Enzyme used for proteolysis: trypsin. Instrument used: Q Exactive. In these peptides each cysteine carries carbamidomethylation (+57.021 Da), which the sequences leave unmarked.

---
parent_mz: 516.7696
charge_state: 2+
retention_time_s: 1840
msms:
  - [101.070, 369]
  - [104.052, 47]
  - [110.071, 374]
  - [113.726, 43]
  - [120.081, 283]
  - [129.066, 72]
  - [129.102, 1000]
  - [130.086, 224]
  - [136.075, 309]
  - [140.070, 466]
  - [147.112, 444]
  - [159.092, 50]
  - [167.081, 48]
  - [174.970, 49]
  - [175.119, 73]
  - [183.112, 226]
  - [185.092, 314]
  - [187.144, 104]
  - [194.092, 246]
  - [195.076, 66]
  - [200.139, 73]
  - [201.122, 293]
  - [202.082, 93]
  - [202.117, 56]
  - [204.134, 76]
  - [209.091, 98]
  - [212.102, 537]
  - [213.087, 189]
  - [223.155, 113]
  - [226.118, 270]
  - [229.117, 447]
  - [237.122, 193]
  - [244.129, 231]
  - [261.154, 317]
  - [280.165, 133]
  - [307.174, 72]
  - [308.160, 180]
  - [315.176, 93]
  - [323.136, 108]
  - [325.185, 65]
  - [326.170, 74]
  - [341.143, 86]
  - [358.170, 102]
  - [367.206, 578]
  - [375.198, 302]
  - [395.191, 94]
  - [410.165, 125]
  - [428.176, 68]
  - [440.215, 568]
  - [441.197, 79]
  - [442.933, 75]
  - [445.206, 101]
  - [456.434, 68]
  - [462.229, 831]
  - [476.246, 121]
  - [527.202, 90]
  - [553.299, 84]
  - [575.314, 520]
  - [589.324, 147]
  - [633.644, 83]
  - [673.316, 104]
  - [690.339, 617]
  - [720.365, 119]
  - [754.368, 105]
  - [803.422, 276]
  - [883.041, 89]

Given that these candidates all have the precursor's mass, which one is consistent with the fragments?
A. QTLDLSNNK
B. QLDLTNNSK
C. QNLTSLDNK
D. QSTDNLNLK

A, peptide QTLDLSNNK. Looking at matched b and y ions, we get 7 for A, 2 for B, 2 for C and 1 for D.

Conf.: 0.99
Assignments: 101.070 = a1; 129.102 = y1-H2O; 130.086 = y1-NH3; 147.112 = y1; 183.112 = LS-H2O internal; 201.122 = LS internal; 202.082 = SN internal; 202.117 = a2; 212.102 = b2-H2O; 213.087 = b2-NH3; 229.117 = LD internal; 244.129 = y2-NH3; 261.154 = y2; 325.185 = b3-H2O; 326.170 = b3-NH3; 358.170 = y3-NH3; 375.198 = y3; 440.215 = b4-H2O; 441.197 = b4-NH3; 445.206 = y4-NH3; 462.229 = y4; 553.299 = b5-H2O; 575.314 = y5; 673.316 = y6-NH3; 690.339 = y6; 754.368 = b7-H2O; 803.422 = y7